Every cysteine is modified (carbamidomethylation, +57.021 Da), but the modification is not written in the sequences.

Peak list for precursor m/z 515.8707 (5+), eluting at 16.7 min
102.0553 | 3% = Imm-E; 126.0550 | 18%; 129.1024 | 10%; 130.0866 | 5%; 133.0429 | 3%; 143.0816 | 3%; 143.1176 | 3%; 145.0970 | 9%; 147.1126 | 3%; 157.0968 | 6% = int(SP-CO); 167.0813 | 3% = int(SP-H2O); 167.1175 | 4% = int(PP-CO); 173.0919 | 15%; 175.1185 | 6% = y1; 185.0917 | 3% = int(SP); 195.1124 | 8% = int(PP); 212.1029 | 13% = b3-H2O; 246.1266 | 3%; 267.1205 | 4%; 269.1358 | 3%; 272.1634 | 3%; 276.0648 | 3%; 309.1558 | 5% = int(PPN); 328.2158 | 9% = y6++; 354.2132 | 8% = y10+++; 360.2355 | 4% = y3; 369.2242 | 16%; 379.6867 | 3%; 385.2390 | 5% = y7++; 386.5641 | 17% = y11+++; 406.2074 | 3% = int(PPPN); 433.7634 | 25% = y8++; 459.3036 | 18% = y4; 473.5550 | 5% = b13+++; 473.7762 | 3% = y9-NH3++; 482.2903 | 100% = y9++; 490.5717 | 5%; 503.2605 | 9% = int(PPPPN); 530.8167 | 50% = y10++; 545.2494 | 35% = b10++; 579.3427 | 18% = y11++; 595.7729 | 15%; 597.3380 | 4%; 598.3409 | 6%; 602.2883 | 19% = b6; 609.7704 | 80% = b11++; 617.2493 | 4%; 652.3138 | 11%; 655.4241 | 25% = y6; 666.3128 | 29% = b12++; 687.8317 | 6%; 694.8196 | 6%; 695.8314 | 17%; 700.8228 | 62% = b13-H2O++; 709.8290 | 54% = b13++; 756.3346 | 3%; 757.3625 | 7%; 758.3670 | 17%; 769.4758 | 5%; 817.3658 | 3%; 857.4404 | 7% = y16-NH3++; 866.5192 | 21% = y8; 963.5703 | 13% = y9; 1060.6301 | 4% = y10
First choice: AGTRTDSREDEISPPPPNPVVKGR (confidence 0.99)
Precursor mass error: +0.8 ppm
Explained intensity: 76%
Protein match: cAMP-dependent protein kinase type I-alpha regulatory subunit (PRKAR1A, P10644)
Residues: 71-94
Order not fixed by the main ion series: A1-D6, S7-D10, P19-V20, K22-G23

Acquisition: Sample species: Homo sapiens. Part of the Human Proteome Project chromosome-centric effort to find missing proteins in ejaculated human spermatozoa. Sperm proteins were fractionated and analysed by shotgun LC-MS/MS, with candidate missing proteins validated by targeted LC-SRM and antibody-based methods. Conditions of this sample: material: ejaculated spermatozoa. Proteins were subjected to digestion with trypsin. MS/MS fragmentation: HCD.